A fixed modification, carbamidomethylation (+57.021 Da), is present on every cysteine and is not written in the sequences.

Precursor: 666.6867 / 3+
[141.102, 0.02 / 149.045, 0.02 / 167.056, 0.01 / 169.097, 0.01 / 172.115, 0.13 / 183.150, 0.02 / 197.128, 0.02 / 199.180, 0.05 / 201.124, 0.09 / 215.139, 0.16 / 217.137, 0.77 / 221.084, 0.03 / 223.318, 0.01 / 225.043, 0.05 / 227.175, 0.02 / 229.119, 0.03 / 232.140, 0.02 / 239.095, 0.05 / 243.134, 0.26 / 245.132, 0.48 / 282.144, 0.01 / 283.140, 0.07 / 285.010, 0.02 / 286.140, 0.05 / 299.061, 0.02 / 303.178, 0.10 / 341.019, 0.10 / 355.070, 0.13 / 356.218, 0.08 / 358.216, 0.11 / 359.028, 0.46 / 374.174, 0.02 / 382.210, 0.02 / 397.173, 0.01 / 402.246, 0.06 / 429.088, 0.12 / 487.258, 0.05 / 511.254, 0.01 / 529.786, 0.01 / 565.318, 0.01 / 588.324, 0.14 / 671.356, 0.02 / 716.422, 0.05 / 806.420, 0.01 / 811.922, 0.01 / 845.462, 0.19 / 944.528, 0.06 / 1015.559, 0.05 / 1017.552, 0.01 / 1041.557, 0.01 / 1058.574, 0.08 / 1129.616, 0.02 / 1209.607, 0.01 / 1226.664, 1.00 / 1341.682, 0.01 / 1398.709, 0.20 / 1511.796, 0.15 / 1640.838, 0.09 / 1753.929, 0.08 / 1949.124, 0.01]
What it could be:
#1 MLLEIGDPANVEKWVAGR	confident, 99%
PTMs: none | Molecular formula: C89H144N24O26S | Calculated mass: 1997.0404 Da | Mass error: -1.1 ppm | Intensity explained: 77% | Organism: Nitrososphaera viennensis
Peak labels:
* 1226.664 = y(11)
* 217.137 = a(2)
* 245.132 = b(2)
* 243.134 = internal LE
* 1398.709 = y(13)
* 845.462 = y(7)
* 215.139 = internal LE-CO
* 1511.796 = y(14)
* 588.324 = y(5)
* 358.216 = b(3)
* 303.178 = y(3)
* 201.124 = internal VE-CO
* 1640.838 = y(15)
* 1753.929 = y(16)
* 1058.574 = y(9)
* 356.218 = internal LLE
* 283.140 = internal PAN
* 944.528 = y(8)
* 402.246 = y(4)
* 716.422 = y(6)
* 487.258 = b(4)
* 286.140 = internal IGD
* 199.180 = internal LL-CO
* 229.119 = internal VE
* 227.175 = internal LL
* 1129.616 = y(10)
* 232.140 = y(2)
* 141.102 = internal PA-CO
* 382.210 = internal PANV
* 671.356 = y(12)²⁺
* 1341.682 = y(12)
* 1041.557 = y(9)-NH3
* 529.786 = y(9)²⁺
* 511.254 = internal PANVE
* 811.922 = y(15)-H2O²⁺
* 169.097 = internal PA

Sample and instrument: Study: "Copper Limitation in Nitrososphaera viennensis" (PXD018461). Sample: Nitrososphaera viennensis EN76. The sample: strain: EN76; material: cells; treatment: copper limitation (TETA chelator); time: 13 days; extract: TRIzol protein extract. Digestion: trypsin. The mass spectrometer used for acquisition was Q Exactive Plus. Fragment m/z values are singly charged equivalents where a charge could be assigned, and as recorded otherwise.